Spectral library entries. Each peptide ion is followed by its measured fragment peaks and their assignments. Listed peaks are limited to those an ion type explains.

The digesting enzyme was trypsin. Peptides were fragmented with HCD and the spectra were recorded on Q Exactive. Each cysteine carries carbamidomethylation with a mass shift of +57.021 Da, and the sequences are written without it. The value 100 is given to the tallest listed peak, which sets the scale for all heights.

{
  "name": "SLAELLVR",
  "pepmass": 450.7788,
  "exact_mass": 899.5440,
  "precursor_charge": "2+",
  "ms2": [[72.081, 4, "imm V"], [86.097, 30, "imm L/I"], [173.092, 2, "internal AE-28"], [173.128, 100, "a2"], [175.118, 11, "y1"], [185.127, 2, "internal LA"], [201.086, 5, "internal AE"], [201.122, 35, "b2"], [254.148, 1, "b3-18"], [257.159, 1, "y2-17"], [272.158, 5, "b3"], [274.187, 5, "y2"], [314.169, 4, "internal LAE"], [387.269, 7, "y3"], [401.198, 1, "b4"], [427.250, 1, "internal LAEL"], [500.353, 18, "y4"], [629.395, 18, "y5"], [700.431, 64, "y6"]]
}
Assignment confidence: 0.99

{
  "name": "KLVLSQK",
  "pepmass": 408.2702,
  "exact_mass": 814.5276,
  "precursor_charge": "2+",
  "ms2": [[72.081, 11, "imm V"], [84.045, 8, "imm Q-17"], [84.081, 92, "imm K-17"], [86.097, 24, "imm L/I"], [101.071, 7, "imm Q"], [101.107, 10, "a1"], [129.102, 100, "y1-18"], [130.086, 11, "y1-17"], [147.112, 25, "y1"], [185.164, 3, "internal LV-28"], [201.123, 3, "internal LS"], [213.159, 4, "internal LV"], [216.097, 4, "internal SQ"], [224.175, 3, "b2-18"], [225.159, 9, "b2-17"], [242.186, 4, "b2"], [257.160, 1, "y2-18"], [258.144, 4, "y2-17"], [275.169, 5, "y2"], [324.225, 5, "b3-17"], [326.241, 1, "internal LVL"], [329.181, 2, "internal LSQ"], [341.254, 2, "b3"], [362.201, 16, "y3"], [399.264, 3, "precursor-18^2+"], [399.756, 34, "precursor-17^2+"], [454.337, 4, "b4"], [475.286, 15, "y4"], [574.353, 31, "y5"], [670.414, 1, "y6-17"], [687.436, 26, "y6"]]
}
Assignment confidence: 0.99

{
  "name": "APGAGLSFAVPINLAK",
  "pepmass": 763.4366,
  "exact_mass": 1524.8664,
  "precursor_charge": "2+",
  "ms2": [[120.081, 28, "imm F"], [129.102, 36, "y1-18"], [141.102, 24, "a2"], [147.112, 28, "y1"], [157.133, 17, "internal LA-28"], [169.097, 23, "b2"], [169.133, 12, "internal VP-28"], [185.128, 14, "internal LA"], [197.128, 13, "internal VP"], [200.138, 12, "y2-18"], [201.123, 12, "y2-17"], [218.149, 18, "y2"], [226.118, 36, "b3"], [269.160, 19, "a4"], [283.139, 13, "internal PGAG"], [297.154, 26, "b4"], [325.186, 24, "internal PIN"], [354.175, 16, "b5"], [396.223, 24, "internal PGAGL"], [439.265, 34, "a6"], [445.276, 15, "y4"], [467.260, 27, "b6"], [655.411, 100, "y6"], [683.348, 41, "b8-18"], [701.361, 15, "b8"], [727.920, 46, "y15^2+"], [772.397, 12, "b9"], [825.518, 34, "y8"], [871.464, 35, "b10"], [972.584, 32, "y9"], [1059.616, 59, "y10"], [1229.725, 23, "y12"], [1357.774, 17, "y14"]]
}
Assignment confidence: 0.99

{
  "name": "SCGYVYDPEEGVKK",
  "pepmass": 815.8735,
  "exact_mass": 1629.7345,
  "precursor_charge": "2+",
  "ms2": [[129.102, 33, "y1-18"], [136.074, 7, "imm Y"], [147.112, 23, "y1"], [248.068, 27, "b2"], [305.090, 44, "b3"], [440.159, 41, "a4"], [468.151, 38, "b4"], [772.350, 16, "y13^2+"], [786.433, 100, "y7"], [901.458, 37, "y8"], [1064.520, 85, "y9"], [1163.596, 45, "y10"], [1383.670, 31, "y12"]]
}
Assignment confidence: 0.98